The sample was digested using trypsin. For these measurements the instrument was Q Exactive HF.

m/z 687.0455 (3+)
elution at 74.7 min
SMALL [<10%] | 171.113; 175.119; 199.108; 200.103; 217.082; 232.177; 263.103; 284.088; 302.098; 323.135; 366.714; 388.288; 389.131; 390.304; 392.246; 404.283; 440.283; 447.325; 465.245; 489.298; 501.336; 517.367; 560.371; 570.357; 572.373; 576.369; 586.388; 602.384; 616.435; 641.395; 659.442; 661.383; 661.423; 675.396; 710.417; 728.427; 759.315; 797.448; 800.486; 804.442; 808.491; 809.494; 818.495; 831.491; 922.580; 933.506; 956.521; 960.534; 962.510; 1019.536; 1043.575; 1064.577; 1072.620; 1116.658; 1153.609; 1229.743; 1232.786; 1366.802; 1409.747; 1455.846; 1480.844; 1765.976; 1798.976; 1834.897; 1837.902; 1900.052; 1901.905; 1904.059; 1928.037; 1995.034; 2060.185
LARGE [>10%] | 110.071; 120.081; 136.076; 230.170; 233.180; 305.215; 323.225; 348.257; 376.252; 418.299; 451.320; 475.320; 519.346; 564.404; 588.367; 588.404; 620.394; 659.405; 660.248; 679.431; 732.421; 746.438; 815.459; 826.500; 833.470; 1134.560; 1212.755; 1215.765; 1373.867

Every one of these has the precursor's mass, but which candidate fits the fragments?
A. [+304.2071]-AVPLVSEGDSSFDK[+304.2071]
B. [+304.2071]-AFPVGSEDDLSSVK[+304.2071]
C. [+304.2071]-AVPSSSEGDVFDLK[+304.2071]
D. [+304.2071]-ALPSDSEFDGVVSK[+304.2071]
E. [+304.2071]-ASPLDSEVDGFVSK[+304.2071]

Candidate C.

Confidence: 99%
Peak assignments:
120.081	immonium F
217.082	int(SE)
263.103	int(FD)
284.088	int(EGD-H2O)
302.098	int(EGD)
305.215	intact tag
348.257	a_1
376.252	b_1
389.131	int(SEGD)
447.325	a_2
451.320	y_1
475.320	b_2
564.404	y_2
572.373	b_3
641.395	b_4-H2O
659.405	b_4
661.423	y_3-H2O
679.431	y_3
728.427	b_5-H2O
746.438	b_5
808.491	y_4-H2O
815.459	b_6-H2O
826.500	y_4
833.470	b_6
962.510	b_7
1019.536	b_8
1134.560	b_9